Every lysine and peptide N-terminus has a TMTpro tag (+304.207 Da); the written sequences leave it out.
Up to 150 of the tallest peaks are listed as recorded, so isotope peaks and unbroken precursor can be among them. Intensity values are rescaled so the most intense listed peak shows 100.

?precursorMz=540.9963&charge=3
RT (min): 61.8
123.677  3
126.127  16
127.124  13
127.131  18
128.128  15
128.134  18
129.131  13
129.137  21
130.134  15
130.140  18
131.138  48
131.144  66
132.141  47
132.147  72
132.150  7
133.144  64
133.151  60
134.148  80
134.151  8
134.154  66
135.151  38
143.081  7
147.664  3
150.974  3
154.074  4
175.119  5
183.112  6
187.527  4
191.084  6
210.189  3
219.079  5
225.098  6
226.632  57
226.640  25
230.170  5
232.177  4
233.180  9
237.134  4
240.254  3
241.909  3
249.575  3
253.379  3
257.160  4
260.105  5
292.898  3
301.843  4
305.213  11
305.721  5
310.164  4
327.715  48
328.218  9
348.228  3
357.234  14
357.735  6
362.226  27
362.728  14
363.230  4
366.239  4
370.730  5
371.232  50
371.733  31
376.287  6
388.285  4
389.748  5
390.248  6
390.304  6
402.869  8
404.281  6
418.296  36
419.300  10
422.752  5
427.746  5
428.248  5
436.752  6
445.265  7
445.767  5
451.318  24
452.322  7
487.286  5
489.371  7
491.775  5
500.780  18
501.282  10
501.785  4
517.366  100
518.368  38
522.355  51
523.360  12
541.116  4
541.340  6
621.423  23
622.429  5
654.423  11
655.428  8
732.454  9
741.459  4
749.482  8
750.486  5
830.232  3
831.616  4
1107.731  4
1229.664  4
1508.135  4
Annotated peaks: 517.366 = b(2)+, 134.148 = reporter ion, 132.147 = reporter ion, 134.154 = reporter ion, 131.144 = reporter ion, 133.144 = reporter ion, 133.151 = reporter ion, 522.355 = y(2)+, 371.232 = b(4)++, 131.138 = reporter ion, 327.715 = b(3)++, 132.141 = reporter ion, 518.368 = b(2)+ iso1, 135.151 = reporter ion, 418.296 = b(1)+, 371.733 = b(4)++ iso1, 362.226 = b(4)-H2O++, 451.318 = y(1)+, 621.423 = y(3)+, 129.137 = reporter ion, 128.134 = reporter ion, 130.140 = reporter ion, 500.780 = b(6)++, 127.131 = reporter ion, 126.127 = reporter ion, 128.128 = reporter ion, 130.134 = reporter ion, 362.728 = b(4)-H2O++ iso1, 129.131 = reporter ion, 127.124 = reporter ion, 523.360 = y(2)+ iso1, 305.213 = tag ion, 654.423 = b(3)+, 419.300 = b(1)+ iso1, 501.282 = b(6)++ iso1, 328.218 = b(3)++ iso1, 732.454 = y(4)-NH3+, 134.151 = reporter ion, 749.482 = y(4)+, 655.428 = b(3)+ iso1, 489.371 = a(2)+, 132.150 = reporter ion, 452.322 = y(1)+ iso1, 436.752 = b(5)++, 390.304 = a(1)+, 191.084 = internal-SM-CO, 225.098 = internal-HS, 260.105 = internal-MQ, 750.486 = y(4)+ iso1, 428.248 = b(5)-H2O++ iso1, 491.775 = b(6)-H2O++, 622.429 = y(3)+ iso1, 427.746 = b(5)-H2O++, 219.079 = internal-SM, 501.785 = b(6)++ iso2, 363.230 = b(4)-H2O++ iso2, 237.134 = internal-VH, 741.459 = b(4)+
Rank 1: LVHSMQVAK, probability 99%
Modified residues: only the fixed ones
Theoretical neutral mass: 1619.9678 Da
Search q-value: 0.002
From protein: Nebulin (Neb, A0A571BF58)
Species: Mus musculus
Order taken from the database: none

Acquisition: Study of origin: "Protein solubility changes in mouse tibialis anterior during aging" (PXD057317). The material is from Mus musculus. Sample conditions: material: tibialis anterior muscle; fraction: 30. Protein digestion was performed with trypsin. The instrument was Orbitrap Exploris 480, and the fragmentation method was HCD.